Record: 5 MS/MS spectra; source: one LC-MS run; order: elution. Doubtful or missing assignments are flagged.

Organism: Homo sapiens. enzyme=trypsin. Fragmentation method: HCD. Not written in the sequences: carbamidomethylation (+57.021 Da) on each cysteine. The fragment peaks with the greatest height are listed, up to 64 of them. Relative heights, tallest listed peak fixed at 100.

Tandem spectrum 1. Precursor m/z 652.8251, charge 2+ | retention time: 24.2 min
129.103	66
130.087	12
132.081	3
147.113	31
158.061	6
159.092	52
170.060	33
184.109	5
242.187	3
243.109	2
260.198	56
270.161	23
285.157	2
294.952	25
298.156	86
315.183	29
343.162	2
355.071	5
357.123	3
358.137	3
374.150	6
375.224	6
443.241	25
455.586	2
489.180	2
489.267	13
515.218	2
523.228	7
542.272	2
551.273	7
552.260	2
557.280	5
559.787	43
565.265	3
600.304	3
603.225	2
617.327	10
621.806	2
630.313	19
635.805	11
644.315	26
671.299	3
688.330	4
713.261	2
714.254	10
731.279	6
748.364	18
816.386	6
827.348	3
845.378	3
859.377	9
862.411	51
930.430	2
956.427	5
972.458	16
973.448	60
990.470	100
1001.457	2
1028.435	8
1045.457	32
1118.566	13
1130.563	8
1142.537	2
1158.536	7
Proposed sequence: WKQNMQNDIK, firm, 99%
Fragment annotation: 129.103 is y1-H2O+; 130.087 is y1-NH3+; 147.113 is y1+; 159.092 is Imm-W; 242.187 is y2-H2O+; 243.109 is internal QN; 260.198 is y2+; 298.156 is b2-NH3+; 315.183 is b2+; 343.162 is internal NDI; 358.137 is internal QND; 374.150 is internal QNM; 375.224 is y3+; 443.241 is b3+; 489.180 is internal MQND; 489.267 is y4+; 523.228 is b8++; 551.273 is y9-NH3++; 557.280 is b4+; 559.787 is y9++; 600.304 is y5-NH3+; 617.327 is y5+; 644.315 is prec-NH3++; 671.299 is b5-NH3+; 688.330 is b5+; 748.364 is y6+; 816.386 is b6+; 845.378 is y7-NH3+; 862.411 is y7+; 930.430 is b7+; 972.458 is y8-H2O+; 973.448 is y8-NH3+; 990.470 is y8+; 1028.435 is b8-NH3+; 1045.457 is b8+; 1118.566 is y9+; 1158.536 is b9+

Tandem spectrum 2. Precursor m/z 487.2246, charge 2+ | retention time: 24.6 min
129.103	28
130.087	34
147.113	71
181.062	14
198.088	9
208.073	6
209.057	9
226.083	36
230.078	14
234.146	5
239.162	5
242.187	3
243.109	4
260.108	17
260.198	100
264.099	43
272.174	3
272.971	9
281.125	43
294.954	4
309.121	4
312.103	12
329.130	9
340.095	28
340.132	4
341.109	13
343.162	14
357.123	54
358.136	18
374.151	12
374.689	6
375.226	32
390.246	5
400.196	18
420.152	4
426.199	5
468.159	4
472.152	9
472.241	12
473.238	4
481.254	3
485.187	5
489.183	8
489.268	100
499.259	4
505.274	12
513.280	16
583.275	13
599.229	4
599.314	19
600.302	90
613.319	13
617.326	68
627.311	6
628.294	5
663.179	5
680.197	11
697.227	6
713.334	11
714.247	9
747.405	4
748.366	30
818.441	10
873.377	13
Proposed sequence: (-17.03)-QNMQNDIK, firm, 99%
Fragment annotation: 129.103 is y1-H2O+; 130.087 is y1-NH3+; 147.113 is y1+; 198.088 is a2+; 208.073 is b2-H2O+; 209.057 is b2-NH3+; 226.083 is b2+; 230.078 is internal ND; 242.187 is y2-H2O+; 243.109 is internal QN; 260.108 is internal MQ; 260.198 is y2+; 329.130 is a3+; 340.095 is b3-NH3+; 343.162 is internal NDI; 357.123 is b3+; 358.136 is internal QND; 374.151 is internal NMQ; 374.689 is y6++; 375.226 is y3+; 468.159 is b4-NH3+; 472.241 is y4-NH3+; 485.187 is b4+; 489.268 is y4+; 599.229 is b5+; 599.314 is y5-H2O+; 600.302 is y5-NH3+; 617.326 is y5+; 697.227 is b6-NH3+; 714.247 is b6+; 748.366 is y6+

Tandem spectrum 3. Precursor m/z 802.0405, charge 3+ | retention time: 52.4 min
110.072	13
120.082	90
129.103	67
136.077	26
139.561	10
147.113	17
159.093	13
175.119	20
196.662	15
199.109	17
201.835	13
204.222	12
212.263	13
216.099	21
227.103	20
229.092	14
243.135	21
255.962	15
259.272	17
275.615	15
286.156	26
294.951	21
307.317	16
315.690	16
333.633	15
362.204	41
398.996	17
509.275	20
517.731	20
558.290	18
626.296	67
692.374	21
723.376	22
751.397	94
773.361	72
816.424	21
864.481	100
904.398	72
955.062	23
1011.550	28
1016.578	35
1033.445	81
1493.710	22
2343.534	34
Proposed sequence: NRPEEFMEMN(+0.98)NFIELFSQK, tentative, 50%; NRPEEFMEMNN(+0.98)FIELFSQK, tentative, 40%; NRPEEFMEMNNFIELFSQK selected as M+1, speculative, 10%
Fragment annotation, assuming the first: 120.082 is Imm-F; 129.103 is y1-H2O+; 136.077 is b2++; 147.113 is y1+; 199.109 is internal PE-CO; 216.099 is internal SQ; 227.103 is internal PE; 243.135 is internal IE; 362.204 is y3+; 509.275 is y4+; 626.296 is b5+; 751.397 is y6+; 773.361 is b6+; 864.481 is y7+; 904.398 is b7+; 1011.550 is y8+; 1033.445 is b8+

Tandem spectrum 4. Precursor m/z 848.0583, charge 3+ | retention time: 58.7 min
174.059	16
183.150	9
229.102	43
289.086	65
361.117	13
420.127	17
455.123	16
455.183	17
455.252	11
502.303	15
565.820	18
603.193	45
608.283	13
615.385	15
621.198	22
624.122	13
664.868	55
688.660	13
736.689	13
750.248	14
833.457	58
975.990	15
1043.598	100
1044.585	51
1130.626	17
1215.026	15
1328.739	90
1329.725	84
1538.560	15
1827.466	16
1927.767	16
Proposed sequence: (+42.01)-MDMNSFSPMMPTSPLSMINQIK, good, 90%
Fragment annotation: 174.059 is b1+; 229.102 is internal PM; 289.086 is b2+; 361.117 is internal DMN; 420.127 is b3+; 502.303 is y4+; 565.820 is y10++; 603.193 is b5-H2O+; 615.385 is y5+; 621.198 is b5+; 664.868 is y12++; 833.457 is y7+; 1043.598 is y9+; 1130.626 is y10+; 1328.739 is y12+; 1927.767 is b17+

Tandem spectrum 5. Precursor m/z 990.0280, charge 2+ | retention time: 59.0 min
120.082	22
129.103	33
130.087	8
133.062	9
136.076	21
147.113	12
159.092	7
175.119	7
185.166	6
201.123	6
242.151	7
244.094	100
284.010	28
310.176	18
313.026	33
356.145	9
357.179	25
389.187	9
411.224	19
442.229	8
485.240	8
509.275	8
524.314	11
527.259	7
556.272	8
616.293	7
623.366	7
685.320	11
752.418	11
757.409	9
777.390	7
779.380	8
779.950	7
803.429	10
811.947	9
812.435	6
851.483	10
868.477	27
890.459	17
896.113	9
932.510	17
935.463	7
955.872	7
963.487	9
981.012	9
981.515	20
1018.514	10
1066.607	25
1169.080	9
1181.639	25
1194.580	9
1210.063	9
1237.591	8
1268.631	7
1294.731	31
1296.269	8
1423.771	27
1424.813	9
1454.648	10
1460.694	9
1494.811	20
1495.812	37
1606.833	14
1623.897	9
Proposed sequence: DQIQAELDSKVEVLTYK, good, 90%
Fragment annotation: 129.103 is y1-H2O+; 130.087 is y1-NH3+; 136.076 is Imm-Y; 147.113 is y1+; 242.151 is internal QI; 244.094 is b2+; 310.176 is y2+; 357.179 is b3+; 411.224 is y3+; 442.229 is internal IQAE; 485.240 is b4+; 524.314 is y4+; 556.272 is b5+; 623.366 is y5+; 685.320 is b6+; 752.418 is y6+; 803.429 is y14-NH3++; 811.947 is y14++; 851.483 is y7+; 868.477 is y15++; 932.510 is y16++; 981.012 is prec-H2O++; 981.515 is prec-NH3++; 1066.607 is y9+; 1181.639 is y10+; 1294.731 is y11+; 1423.771 is y12+; 1494.811 is y13+